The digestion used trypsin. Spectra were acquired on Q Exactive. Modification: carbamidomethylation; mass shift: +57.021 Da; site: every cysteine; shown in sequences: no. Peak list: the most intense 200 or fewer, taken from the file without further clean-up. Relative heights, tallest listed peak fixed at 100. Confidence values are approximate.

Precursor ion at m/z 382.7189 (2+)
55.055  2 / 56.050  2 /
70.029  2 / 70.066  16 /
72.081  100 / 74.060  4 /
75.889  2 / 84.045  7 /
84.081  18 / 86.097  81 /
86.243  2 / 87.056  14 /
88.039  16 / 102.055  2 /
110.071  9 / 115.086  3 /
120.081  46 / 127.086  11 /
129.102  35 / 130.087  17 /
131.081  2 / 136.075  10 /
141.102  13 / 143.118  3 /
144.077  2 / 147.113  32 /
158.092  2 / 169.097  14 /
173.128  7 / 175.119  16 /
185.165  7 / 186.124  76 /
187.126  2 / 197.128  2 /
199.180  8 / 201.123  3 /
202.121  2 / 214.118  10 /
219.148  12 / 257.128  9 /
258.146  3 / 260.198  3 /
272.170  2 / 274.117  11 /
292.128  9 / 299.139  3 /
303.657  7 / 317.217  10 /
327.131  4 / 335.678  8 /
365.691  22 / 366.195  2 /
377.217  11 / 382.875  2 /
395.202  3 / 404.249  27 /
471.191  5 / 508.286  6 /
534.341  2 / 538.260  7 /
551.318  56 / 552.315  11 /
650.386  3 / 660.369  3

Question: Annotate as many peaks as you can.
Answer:
  147.113 y1
  260.198 y2
  317.217 y3
  404.249 y4
  551.318 y5
  650.386 y6
  214.118 b2
  129.102 y1-H2O
  130.087 y1-NH3
  87.056 a1
  186.124 a2
  258.146 internal SGI
  274.117 internal FSG-H2O
  292.128 internal FSG
  72.081 Imm-V
  84.081 Imm-K-NH3
  86.097 Imm-L/I
  120.081 Imm-F
  187.126 a2 iso1

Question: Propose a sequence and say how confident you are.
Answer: NVFSGIK
Probability: 0.99

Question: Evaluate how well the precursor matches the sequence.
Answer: The expected m/z is 382.7187, making the error +0.5 ppm.

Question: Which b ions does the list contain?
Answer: b2.

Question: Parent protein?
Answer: Methionine--tRNA ligase (metG, A0A1B4PU70, Burkholderia cepacia), residues 656 to 662; number of other genes with the same peptide: 3.

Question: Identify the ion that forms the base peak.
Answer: The ion observed at m/z 72.081 is Imm-V. It represents the immonium ion of valine.